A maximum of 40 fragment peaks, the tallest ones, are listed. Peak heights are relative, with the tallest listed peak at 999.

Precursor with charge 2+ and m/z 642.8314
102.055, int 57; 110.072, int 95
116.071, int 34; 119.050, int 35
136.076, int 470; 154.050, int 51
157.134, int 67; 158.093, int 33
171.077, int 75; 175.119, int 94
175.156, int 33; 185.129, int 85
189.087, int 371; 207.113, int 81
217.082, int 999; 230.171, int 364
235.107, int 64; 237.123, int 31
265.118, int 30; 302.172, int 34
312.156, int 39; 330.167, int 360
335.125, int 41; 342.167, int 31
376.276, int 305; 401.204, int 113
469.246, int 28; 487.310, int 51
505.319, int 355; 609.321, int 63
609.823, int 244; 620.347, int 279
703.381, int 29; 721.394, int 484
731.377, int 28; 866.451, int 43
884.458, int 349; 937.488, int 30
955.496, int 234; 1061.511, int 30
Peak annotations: 376.276 -> y1 | 505.319 -> y2 | 620.347 -> y3 | 721.394 -> y4 | 884.458 -> y5 | 955.496 -> y6 | 217.082 -> b2 | 330.167 -> b3 | 401.204 -> b4 | 487.310 -> y2-H2O | 703.381 -> y4-H2O | 866.451 -> y5-H2O | 937.488 -> y6-H2O | 469.246 -> y6-H2O²⁺ | 312.156 -> b3-H2O | 189.087 -> a2 | 302.172 -> a3 | 157.134 -> int. IA-CO | 185.129 -> int. IA | 207.113 -> int. AY-CO | 235.107 -> int. AY | 237.123 -> int. YT-CO | 265.118 -> int. YT | 102.055 -> E immonium | 136.076 -> Y immonium | 230.171 -> cleaved tag
Interpretation: SEIAYTDEK(tmt)
P(correct): 0.99
Formula: C53[13C]4H90N11[15N]O21
Calculated mass: 1283.6448 Da
Error: +2.7 ppm
Explained intensity: 86%
Bond coverage: 7 of 8
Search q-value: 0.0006
Observed mass: 1283.648 Da
Order not shown by the fragments: S1-E2

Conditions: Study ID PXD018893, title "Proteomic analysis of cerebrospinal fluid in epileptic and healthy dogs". organism=Canis lupus familiaris. Sample details: material: cerebrospinal fluid. The enzyme used for digestion was trypsin. The mass spectrometer used for acquisition was Q Exactive Plus.